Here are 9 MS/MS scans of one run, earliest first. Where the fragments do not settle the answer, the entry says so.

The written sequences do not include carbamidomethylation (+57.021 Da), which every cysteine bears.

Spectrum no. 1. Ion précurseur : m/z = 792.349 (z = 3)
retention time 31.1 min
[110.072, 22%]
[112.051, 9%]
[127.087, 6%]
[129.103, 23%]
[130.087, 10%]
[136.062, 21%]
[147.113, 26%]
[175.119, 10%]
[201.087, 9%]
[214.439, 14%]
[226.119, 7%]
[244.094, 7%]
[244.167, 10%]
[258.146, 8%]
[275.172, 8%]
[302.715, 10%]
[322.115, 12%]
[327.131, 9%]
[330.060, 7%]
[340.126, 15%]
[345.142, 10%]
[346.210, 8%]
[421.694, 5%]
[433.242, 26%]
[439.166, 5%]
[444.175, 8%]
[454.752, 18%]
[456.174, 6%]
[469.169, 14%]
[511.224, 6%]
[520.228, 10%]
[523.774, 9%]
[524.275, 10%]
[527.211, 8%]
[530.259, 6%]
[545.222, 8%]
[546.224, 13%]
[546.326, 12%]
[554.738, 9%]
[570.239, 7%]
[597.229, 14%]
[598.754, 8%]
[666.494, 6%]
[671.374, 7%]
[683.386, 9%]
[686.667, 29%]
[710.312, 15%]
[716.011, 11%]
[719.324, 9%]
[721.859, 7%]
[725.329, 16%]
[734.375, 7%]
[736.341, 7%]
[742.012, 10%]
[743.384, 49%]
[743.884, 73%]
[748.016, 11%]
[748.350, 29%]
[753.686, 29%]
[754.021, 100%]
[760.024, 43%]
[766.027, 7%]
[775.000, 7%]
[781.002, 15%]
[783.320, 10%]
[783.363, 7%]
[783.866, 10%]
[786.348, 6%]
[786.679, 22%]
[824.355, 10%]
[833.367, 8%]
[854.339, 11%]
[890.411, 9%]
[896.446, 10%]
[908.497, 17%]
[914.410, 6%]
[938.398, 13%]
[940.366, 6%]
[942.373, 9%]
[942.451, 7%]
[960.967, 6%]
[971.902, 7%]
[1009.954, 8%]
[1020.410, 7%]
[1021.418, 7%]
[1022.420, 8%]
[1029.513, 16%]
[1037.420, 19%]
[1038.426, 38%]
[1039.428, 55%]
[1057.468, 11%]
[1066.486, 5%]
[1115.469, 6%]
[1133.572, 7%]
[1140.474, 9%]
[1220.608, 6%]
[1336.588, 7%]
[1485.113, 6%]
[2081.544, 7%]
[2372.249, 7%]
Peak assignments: 147.113 = y1 +K, 275.172 = y2 +Q, 346.210 = y3 +A, 433.242 = y4 +S, 546.326 = y5 +L, 683.386 = y6 +H, 908.497 = y8 +PQ, 454.752 = y8²⁺, 1336.588 = y12, 719.324 = y13²⁺ +T, 833.367 = y15²⁺ +NN, 340.126 = b3 +DSH, 469.169 = b4 +E, 597.229 = b5 +Q, 710.312 = b6 +L, 824.355 = b7 +N, 938.398 = b8 +N, 520.228 = b9²⁺ +T, 971.902 = b17²⁺, 129.103 = y1-H2O, 130.087 = y1-NH3, 258.146 = y2-NH3, 1009.954 = y18-NH3²⁺, 322.115 = b3-H2O, 1022.420 = b9-NH3, 511.224 = b9-H2O²⁺, 554.738 = b10-H2O²⁺, 786.348 = precursor-H2O³⁺, 786.679 = precursor-NH3³⁺, 110.072 = immonium H
Top hit: DSHEQLNNTSSSS[Phospho]PQHLSAQK, possible, 55%; DSHEQLNNTS[Phospho]SSSPQHLSAQK, unlikely, 20%; DSHEQLNNTSSS[Phospho]SPQHLSAQK, unlikely, 10%; DSHEQLNNTSS[Phospho]SSPQHLSAQK, unlikely, 10%
The site of the modification is ambiguous.

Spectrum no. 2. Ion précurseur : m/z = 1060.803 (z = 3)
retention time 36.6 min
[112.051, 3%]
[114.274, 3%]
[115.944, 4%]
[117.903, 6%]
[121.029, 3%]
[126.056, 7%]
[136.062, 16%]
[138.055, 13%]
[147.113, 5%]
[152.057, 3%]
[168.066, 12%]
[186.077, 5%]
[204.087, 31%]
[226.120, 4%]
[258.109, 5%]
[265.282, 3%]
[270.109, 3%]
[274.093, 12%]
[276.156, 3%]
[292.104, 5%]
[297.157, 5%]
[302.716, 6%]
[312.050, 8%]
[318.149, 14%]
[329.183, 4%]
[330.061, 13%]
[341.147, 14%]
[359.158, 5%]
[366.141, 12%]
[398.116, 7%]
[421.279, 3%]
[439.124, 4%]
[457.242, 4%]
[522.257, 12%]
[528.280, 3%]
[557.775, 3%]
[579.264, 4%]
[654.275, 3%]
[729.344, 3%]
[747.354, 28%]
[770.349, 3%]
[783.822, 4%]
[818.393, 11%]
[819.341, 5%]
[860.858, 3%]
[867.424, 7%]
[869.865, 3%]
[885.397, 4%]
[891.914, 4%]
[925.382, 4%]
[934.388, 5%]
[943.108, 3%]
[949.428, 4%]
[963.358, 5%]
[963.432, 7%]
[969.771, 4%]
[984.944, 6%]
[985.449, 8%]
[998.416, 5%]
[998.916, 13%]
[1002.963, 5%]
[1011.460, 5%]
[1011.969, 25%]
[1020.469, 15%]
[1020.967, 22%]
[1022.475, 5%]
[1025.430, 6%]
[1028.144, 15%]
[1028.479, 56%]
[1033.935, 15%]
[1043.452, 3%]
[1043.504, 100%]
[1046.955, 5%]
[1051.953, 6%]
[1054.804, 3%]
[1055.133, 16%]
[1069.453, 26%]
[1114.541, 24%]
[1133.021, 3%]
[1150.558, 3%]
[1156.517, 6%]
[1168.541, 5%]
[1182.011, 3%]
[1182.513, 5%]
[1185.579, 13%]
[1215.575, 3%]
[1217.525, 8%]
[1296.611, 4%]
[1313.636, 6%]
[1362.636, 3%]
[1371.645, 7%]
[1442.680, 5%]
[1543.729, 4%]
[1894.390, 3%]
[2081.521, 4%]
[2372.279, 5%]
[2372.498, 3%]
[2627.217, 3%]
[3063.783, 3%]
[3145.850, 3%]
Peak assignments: 147.113 = y1 +K, 276.156 = y2 +E, 579.264 = y5 +SSE, 747.354 = y7 +PA, 818.393 = y8 +A, 1043.504 = y10 +PQ, 522.257 = y10²⁺, 1114.541 = y11 +A, 557.775 = y11²⁺, 1185.579 = y12 +A, 1313.636 = y13 +Q, 1442.680 = y14 +E, 1543.729 = y15 +T, 1150.558 = y23²⁺, 1371.645 = y27²⁺, 258.109 = b3 +AGE, 439.124 = b4 +T[Phospho], 783.822 = b15²⁺, 819.341 = b16²⁺ +A, 869.865 = b17²⁺ +T, 934.388 = b18²⁺ +E, 998.416 = b19²⁺ +Q, 1033.935 = b20²⁺ +A, 1069.453 = b21²⁺ +A, 1182.011 = b23²⁺ +PQ, 1217.525 = b24²⁺ +A, 729.344 = y7-H2O, 1168.541 = y12-NH3, 1296.611 = y13-NH3, 891.914 = y18-H2O²⁺, 2627.217 = y26-H2O, 1362.636 = y27-H2O²⁺, 341.147 = b4-H3PO4, 654.275 = b7-H3PO4, 770.349 = b16-H3PO4²⁺, 860.858 = b17-H2O²⁺, 885.397 = b18-H3PO4²⁺, 925.382 = b18-H2O²⁺, 949.428 = b19-H3PO4²⁺, 984.944 = b20-H3PO4²⁺, 1025.430 = b20-NH3²⁺, 1020.469 = b21-H3PO4²⁺, 1133.021 = b23-H3PO4²⁺, 1028.144 = precursor-H3PO4³⁺, 1054.804 = precursor-H2O³⁺, 1055.133 = precursor-NH3³⁺, 226.120 = int. PQ, 297.157 = int. APQ, 359.158 = int. TEQ, 985.449 = b20-H3PO4²⁺ 13C, 1020.967 = b21-H3PO4²⁺ 13C, 1182.513 = b23²⁺ 13C
Top hit: AGET[Phospho]PSEEKKGEGDAATEQAAPQAPASSEEK, possible, 55%; AGETPS[Phospho]EEKKGEGDAATEQAAPQAPASSEEK, possible, 45%
The site of the modification is ambiguous.

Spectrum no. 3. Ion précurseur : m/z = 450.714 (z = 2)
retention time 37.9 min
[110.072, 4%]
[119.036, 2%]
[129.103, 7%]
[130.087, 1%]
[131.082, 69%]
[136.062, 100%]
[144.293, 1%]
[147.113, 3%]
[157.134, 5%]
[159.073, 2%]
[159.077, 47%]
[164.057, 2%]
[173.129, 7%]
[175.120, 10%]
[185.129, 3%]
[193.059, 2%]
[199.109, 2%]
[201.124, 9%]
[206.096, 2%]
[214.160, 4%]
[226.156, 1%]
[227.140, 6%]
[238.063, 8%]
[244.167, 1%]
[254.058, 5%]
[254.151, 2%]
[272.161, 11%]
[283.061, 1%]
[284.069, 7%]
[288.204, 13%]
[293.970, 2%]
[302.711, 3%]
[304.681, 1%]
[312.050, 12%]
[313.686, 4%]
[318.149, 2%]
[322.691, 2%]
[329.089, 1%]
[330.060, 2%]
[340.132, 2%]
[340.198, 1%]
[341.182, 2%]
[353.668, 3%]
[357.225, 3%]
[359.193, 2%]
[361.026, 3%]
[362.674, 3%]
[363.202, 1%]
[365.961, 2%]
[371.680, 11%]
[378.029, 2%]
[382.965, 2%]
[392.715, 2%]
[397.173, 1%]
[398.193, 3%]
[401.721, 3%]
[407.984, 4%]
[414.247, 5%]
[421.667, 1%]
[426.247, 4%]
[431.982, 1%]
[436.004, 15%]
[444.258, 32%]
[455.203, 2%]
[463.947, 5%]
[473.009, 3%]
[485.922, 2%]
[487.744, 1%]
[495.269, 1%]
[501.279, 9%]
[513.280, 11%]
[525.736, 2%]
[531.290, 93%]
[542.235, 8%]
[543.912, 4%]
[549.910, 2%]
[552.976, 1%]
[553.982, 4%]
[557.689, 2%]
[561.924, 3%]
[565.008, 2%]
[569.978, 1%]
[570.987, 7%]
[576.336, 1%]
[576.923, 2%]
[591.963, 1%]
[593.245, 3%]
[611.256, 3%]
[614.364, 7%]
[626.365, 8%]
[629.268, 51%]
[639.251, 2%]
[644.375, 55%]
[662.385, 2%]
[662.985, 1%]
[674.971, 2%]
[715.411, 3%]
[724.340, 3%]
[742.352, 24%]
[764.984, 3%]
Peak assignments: 175.120 = y1 +R, 288.204 = y2 +L, 455.203 = y3 +S[Phospho], 542.235 = y4 +S, 629.268 = y5 +S, 742.352 = y6 +L, 371.680 = y6²⁺, 159.077 = b2 +SA, 272.161 = b3 +L, 359.193 = b4 +S, 357.225 = y3-H3PO4, 444.258 = y4-H3PO4, 531.290 = y5-H3PO4, 611.256 = y5-H2O, 644.375 = y6-H3PO4, 724.340 = y6-H2O, 322.691 = y6-H3PO4²⁺, 362.674 = y6-H2O²⁺, 715.411 = y7-H3PO4, 398.193 = y7-H2O²⁺, 254.151 = b3-H2O, 341.182 = b4-H2O, 131.082 = a2, 244.167 = a3, 157.134 = int. AL-CO, 173.129 = int. LS-CO, 185.129 = int. AL, 201.124 = int. LS
Top hit: SALSSS[Phospho]LR, confident, 98%
Molecular formula: C33H62N11O16P | Monoisotopic mass: 899.4114 Da | Intensity explained: 59%

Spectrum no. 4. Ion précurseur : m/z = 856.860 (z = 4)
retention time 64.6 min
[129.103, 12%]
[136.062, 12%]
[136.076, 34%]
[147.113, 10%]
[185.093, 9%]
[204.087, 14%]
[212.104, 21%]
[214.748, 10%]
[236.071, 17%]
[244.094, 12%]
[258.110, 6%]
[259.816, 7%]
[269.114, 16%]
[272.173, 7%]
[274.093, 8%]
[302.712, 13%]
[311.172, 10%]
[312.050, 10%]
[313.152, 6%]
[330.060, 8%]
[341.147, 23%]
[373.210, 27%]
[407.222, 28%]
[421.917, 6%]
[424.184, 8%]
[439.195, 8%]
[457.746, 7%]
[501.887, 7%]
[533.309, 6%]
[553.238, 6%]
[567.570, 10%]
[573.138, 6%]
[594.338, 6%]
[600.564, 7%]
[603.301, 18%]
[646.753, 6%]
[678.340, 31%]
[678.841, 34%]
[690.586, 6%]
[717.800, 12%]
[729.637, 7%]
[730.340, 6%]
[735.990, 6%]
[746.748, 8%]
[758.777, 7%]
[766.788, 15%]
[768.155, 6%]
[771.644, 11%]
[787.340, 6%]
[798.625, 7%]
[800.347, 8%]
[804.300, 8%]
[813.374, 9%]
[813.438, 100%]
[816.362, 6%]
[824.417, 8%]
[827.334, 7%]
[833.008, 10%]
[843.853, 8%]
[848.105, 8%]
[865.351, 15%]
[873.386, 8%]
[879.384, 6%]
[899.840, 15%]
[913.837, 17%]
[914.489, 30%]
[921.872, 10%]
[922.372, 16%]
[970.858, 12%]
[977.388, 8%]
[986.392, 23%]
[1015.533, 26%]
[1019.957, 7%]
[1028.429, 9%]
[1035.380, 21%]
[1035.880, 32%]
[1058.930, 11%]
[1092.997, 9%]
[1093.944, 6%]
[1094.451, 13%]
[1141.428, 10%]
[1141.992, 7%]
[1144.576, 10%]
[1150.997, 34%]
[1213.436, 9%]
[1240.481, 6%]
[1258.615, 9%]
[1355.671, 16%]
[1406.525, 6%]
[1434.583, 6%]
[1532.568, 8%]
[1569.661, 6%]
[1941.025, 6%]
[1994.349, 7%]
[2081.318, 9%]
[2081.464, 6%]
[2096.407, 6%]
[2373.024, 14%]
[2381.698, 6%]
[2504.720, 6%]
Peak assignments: 147.113 = y1 +K, 373.210 = y3 +PE, 603.301 = y5 +TE, 813.438 = y7 +PL, 407.222 = y7²⁺, 914.489 = y8 +T, 457.746 = y8²⁺, 1015.533 = y9 +T, 1144.576 = y10 +E, 1258.615 = y11 +N, 1355.671 = y12 +P, 678.340 = y12²⁺, 730.340 = b6, 1406.525 = b11, 913.837 = b15²⁺, 970.858 = b16²⁺ +N, 1035.380 = b17²⁺ +E, 690.586 = b17³⁺, 129.103 = y1-H2O, 813.374 = b7-H3PO4, 1532.568 = b13-H3PO4, 766.788 = b13-H3PO4²⁺, 921.872 = b16-H3PO4²⁺, 986.392 = b17-H3PO4²⁺, 311.172 = int. PVN, 341.147 = int. NEP, 678.841 = y12²⁺ 13C, 922.372 = b16-H3PO4²⁺ 13C, 1035.880 = b17²⁺ 13C
Top hit: TEDERVT[Phospho]NHEDGS[Phospho]PVNEPNETTPLTEPEK, probable, 85%; T[Phospho]EDERVTNHEDGS[Phospho]PVNEPNETTPLTEPEK, unlikely, 15%
The site of the modification is ambiguous.
Molecular formula: C134H212N38O63P2 | Monoisotopic mass: 3423.4029 Da | Intensity explained: 46%

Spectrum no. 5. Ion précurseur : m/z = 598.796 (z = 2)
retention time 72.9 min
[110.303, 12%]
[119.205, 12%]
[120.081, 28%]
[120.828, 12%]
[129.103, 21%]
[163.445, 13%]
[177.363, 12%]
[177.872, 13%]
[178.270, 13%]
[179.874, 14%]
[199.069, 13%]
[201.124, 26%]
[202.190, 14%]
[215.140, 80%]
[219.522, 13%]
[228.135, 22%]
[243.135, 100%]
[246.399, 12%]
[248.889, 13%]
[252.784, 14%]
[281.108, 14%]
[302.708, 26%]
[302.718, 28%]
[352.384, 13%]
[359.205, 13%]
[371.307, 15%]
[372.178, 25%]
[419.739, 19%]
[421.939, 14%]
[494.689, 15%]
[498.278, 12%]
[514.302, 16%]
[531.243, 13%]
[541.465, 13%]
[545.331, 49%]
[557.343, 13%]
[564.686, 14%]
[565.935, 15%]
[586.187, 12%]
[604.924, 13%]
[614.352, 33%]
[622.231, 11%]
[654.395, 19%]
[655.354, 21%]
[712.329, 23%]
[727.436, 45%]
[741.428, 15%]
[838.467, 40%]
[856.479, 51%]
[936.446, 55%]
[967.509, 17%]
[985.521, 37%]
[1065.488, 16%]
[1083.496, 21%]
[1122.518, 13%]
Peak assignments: 545.331 = y5, 712.329 = y6 +S[Phospho], 1083.496 = y9 +EEI, 243.135 = b2 +IE, 372.178 = b3 +E, 129.103 = y1-H2O, 614.352 = y6-H3PO4, 727.436 = y7-H3PO4, 856.479 = y8-H3PO4, 936.446 = y8-H2O, 985.521 = y9-H3PO4, 1065.488 = y9-H2O, 215.140 = a2
Top hit: IEEIS[Phospho]PSTLK, confident, 99%
Molecular formula: C49H86N11O21P | Monoisotopic mass: 1195.5737 Da | Intensity explained: 45%

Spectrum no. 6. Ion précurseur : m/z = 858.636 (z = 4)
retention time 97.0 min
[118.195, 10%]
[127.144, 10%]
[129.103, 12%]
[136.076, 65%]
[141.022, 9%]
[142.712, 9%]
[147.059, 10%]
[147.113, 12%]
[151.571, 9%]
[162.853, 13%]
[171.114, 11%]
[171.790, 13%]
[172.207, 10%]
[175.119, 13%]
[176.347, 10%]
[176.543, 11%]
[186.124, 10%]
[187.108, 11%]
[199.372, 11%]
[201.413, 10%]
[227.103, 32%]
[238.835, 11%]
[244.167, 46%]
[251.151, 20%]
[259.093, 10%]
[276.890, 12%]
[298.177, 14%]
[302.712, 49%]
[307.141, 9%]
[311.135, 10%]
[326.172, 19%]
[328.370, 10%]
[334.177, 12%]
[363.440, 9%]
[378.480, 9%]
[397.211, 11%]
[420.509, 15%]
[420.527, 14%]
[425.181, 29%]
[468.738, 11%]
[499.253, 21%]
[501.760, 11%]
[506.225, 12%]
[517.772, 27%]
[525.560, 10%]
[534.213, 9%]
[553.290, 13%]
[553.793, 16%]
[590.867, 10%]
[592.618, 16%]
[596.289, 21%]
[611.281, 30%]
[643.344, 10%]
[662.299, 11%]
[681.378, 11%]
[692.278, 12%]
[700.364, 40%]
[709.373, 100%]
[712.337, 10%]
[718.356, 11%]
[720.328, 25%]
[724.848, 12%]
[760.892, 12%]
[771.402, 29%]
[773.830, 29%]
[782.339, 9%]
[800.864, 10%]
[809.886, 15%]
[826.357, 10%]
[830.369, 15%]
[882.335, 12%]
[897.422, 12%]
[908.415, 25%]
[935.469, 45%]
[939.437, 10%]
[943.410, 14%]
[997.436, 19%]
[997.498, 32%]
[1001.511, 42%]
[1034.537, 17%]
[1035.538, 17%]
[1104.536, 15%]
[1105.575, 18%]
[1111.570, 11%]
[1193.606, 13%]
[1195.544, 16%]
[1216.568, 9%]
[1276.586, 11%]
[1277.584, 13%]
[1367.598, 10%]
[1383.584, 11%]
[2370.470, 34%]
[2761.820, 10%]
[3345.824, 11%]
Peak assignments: 147.113 = y1 +K, 244.167 = y2 +P, 643.344 = y6, 700.364 = y7 +G, 771.402 = y8 +A, 997.498 = y10 +PE, 499.253 = y10²⁺, 782.339 = y15²⁺, 251.151 = b2 +HL, 596.289 = b5 +DMV, 709.373 = b6 +L, 935.469 = b8 +PE, 1034.537 = b9 +V, 517.772 = b9²⁺, 1105.575 = b10 +A, 553.290 = b10²⁺, 129.103 = y1-H2O, 773.830 = y15-NH3²⁺, 681.378 = a6, 326.172 = int. PEV, 397.211 = int. PEVA, 553.793 = b10²⁺ 13C, 1035.538 = b9 13C
Top hit: HLDMVLPEVASSCGPSTSPSNTS[Phospho]PEAGPSSQPK, possible, 40%; HLDMVLPEVASSCGPSTSPS[Phospho]NTSPEAGPSSQPK, unlikely, 15%; HLDMVLPEVASSCGPSTS[Phospho]PSNTSPEAGPSSQPK, unlikely, 10%; HLDMVLPEVASSCGPSTSPSNT[Phospho]SPEAGPSSQPK, unlikely, 10%
The site of the modification is ambiguous.

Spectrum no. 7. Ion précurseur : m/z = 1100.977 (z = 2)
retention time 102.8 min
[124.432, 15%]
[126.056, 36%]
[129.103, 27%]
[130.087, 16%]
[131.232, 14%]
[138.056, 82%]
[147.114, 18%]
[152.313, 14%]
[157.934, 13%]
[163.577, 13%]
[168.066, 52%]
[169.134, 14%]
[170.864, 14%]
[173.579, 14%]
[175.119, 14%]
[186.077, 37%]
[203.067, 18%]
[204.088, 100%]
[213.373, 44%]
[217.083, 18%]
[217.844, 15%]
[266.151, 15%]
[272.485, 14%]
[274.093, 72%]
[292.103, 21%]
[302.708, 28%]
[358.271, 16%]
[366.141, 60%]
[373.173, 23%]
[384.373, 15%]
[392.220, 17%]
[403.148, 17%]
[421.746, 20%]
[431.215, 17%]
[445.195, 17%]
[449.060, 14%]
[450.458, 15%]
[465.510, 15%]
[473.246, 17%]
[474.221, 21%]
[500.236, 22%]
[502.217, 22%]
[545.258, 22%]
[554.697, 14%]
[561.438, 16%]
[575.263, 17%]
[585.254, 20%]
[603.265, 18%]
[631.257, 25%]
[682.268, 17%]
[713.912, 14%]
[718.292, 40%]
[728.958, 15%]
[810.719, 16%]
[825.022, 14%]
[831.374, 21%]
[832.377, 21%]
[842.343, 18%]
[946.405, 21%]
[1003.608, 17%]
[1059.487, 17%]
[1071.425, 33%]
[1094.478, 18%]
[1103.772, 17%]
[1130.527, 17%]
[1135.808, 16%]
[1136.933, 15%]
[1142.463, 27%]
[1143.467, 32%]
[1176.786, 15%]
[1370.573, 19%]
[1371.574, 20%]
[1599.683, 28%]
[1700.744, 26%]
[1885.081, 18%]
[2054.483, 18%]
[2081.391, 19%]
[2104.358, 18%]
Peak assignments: 431.215 = y4, 1071.425 = y9, 1142.463 = y10 +A, 1370.573 = y12 +DI, 203.067 = b2 +DS, 373.173 = b4 +LG, 502.217 = b5 +E, 603.265 = b6 +T, 718.292 = b7 +D, 831.374 = b8 +I, 946.405 = b9 +D, 1059.487 = b10 +I, 1130.527 = b11 +A, 217.083 = y2-H2O, 500.236 = y5-H3PO4, 585.254 = b6-H2O, 474.221 = a5, 832.377 = b8 13C, 1143.467 = y10 13C, 1371.574 = y12 13C
Top hit: DSLGETDIDIATEDKS[Phospho]PVDT, confident, 98%
Molecular formula: C87H142N21O43P | Monoisotopic mass: 2199.9308 Da | Intensity explained: 25%

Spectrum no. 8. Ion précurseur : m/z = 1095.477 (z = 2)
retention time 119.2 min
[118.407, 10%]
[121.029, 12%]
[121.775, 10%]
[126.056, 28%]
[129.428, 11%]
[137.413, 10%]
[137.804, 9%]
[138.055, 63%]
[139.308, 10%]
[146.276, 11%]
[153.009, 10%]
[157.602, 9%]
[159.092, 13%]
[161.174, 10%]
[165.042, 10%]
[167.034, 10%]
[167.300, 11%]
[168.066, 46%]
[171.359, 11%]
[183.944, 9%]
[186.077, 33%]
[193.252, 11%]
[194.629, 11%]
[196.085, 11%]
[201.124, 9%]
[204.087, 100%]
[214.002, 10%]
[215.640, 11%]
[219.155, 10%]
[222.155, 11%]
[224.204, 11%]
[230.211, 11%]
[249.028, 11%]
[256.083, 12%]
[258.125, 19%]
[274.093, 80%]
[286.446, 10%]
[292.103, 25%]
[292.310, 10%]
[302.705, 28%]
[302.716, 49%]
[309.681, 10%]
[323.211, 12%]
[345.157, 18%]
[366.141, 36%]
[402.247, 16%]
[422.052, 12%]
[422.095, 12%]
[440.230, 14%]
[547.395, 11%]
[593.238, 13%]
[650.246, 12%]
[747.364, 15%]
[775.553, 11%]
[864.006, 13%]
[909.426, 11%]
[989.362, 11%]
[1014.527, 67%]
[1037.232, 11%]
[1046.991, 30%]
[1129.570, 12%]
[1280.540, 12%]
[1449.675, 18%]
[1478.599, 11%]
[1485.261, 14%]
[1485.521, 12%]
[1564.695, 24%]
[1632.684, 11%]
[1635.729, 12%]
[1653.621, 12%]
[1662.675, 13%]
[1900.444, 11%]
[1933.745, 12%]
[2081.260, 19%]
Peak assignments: 402.247 = y4, 747.364 = y7 +TED, 1014.527 = y10 +PGL, 258.125 = b2 +WA, 345.157 = b3 +S, 440.230 = b4-H2O, 159.092 = immonium W
Top hit: WASLADS[Phospho]YSDPGLTEDGLGR, possible, 45%; WASLADSYS[Phospho]DPGLTEDGLGR, unlikely, 35%
The site of the modification is ambiguous.

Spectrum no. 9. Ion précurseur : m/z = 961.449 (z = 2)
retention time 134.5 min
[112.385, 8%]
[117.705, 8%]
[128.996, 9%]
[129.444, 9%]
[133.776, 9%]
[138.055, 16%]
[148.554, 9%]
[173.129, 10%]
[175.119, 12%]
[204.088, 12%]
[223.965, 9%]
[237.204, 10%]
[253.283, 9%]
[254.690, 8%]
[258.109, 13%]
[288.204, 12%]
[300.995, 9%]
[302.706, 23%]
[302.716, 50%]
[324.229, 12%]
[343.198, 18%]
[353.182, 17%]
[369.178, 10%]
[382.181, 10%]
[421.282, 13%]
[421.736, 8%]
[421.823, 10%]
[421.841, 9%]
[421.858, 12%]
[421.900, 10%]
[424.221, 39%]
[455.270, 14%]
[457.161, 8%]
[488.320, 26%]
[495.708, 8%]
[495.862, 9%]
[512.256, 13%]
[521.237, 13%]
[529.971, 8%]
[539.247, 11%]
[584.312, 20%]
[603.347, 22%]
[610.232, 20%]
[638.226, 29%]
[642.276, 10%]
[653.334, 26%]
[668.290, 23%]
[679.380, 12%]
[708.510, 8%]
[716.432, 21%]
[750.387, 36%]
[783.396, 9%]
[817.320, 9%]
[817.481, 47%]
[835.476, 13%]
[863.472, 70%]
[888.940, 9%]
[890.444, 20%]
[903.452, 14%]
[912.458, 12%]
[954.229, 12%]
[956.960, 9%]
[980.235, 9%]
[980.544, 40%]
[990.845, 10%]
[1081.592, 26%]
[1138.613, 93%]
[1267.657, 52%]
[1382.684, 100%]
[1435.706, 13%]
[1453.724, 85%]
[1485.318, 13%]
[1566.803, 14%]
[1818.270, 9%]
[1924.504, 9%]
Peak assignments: 175.119 = y1 +R, 288.204 = y2 +L, 488.320 = y4 +SI, 603.347 = y5 +D, 716.432 = y6 +L, 817.481 = y7 +T, 980.544 = y8 +Y, 1081.592 = y9 +T, 1138.613 = y10 +G, 1267.657 = y11 +E, 1382.684 = y12 +D, 1453.724 = y13 +A, 1566.803 = y14 +I, 1435.706 = y13-H2O, 258.109 = b3-H3PO4, 912.458 = precursor-H3PO4²⁺
Top hit: TS[Phospho]SIADEGTYTLDSILR, possible, 45%; T[Phospho]SSIADEGTYTLDSILR, unlikely, 30%; TSS[Phospho]IADEGTYTLDSILR, unlikely, 25%
The site of the modification is ambiguous.

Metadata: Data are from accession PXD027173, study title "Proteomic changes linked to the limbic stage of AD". Taxon: Homo sapiens. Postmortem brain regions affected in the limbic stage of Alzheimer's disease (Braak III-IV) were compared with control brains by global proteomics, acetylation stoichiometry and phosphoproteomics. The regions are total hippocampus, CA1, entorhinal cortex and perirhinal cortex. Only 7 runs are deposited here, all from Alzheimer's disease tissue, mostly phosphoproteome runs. Sample conditions: material: brain tissue, perirhinal cortex; clinical group: Alzheimer's disease (Braak stage III-IV); extract: Fe(III)-IMAC phosphopeptide enrichment. Peptides were produced with trypsin as the protease. The instrument was Q Exactive HF, and the fragmentation method was HCD.